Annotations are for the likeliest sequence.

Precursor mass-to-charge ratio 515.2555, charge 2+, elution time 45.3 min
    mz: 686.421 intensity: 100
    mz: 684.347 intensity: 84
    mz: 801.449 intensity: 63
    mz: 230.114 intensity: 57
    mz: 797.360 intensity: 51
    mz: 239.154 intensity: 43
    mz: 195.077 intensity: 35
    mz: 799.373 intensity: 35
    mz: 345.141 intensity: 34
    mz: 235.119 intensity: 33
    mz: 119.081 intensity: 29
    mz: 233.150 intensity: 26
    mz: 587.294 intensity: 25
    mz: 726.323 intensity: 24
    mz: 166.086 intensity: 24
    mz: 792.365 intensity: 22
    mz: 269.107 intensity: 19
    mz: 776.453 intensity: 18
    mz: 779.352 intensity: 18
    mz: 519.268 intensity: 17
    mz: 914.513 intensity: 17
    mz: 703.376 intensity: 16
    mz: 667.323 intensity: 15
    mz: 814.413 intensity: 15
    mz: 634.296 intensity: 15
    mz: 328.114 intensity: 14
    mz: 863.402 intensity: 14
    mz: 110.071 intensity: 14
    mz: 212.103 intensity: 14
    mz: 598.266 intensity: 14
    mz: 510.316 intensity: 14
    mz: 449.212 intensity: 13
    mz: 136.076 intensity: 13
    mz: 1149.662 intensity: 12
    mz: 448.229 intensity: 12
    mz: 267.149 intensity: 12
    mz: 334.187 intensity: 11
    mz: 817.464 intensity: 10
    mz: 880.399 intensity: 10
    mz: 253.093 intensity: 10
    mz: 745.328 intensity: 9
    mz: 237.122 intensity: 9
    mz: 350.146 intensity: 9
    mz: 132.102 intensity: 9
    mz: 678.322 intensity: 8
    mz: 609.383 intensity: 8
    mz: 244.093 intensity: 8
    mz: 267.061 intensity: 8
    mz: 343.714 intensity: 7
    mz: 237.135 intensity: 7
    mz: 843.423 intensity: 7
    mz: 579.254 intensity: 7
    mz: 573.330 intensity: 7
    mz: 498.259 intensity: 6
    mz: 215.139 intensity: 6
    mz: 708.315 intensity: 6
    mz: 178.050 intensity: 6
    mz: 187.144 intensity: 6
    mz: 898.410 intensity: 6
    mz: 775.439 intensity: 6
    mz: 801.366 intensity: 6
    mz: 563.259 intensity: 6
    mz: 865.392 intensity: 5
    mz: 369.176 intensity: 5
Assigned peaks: {"797.360": "b7", "233.150": "y2", "726.323": "b6", "269.107": "b2", "779.352": "b7-H2O", "110.071": "imm. H", "598.266": "b5", "880.399": "b8-H2O", "132.102": "y1", "215.139": "y2-H2O", "708.315": "b6-H2O", "898.410": "b8"}
Putative peptide: MHTVEQATL
Confidence: 99%
Mods: none
Formula: C43H72N12O15S
Mass error: +0.4 ppm
Backbone bonds with an ion: 5 of 8
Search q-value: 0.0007
Protein match: Adhesion G protein-coupled receptor L4 (ADGRL4, Q9HBW9)
Protein positions: 226-234
Observed mass: 1028.496 Da
Probable co-eluting peptide: TQDPHVNAF, 2+, precursor 514.74. Ions: y1 166.086, b2 230.114, y2 237.122, b3 345.141, b5 579.254, y5 587.294, b6 678.322, y6 684.347, b7 792.365, y7 799.373, b8 863.402

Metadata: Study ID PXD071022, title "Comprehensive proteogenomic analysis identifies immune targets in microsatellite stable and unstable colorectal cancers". organism=Homo sapiens. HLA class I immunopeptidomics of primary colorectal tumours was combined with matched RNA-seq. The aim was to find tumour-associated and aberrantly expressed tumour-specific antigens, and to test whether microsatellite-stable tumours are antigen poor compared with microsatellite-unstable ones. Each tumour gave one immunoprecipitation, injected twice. Experimental condition: material: primary tumor tissue (colon); clinical group: colorectal adenocarcinoma; extract: HLA class I peptides (W6/32 immunoprecipitation). The peptides were analyzed without enzymatic digestion. The instrument in this experiment was Orbitrap Ascend.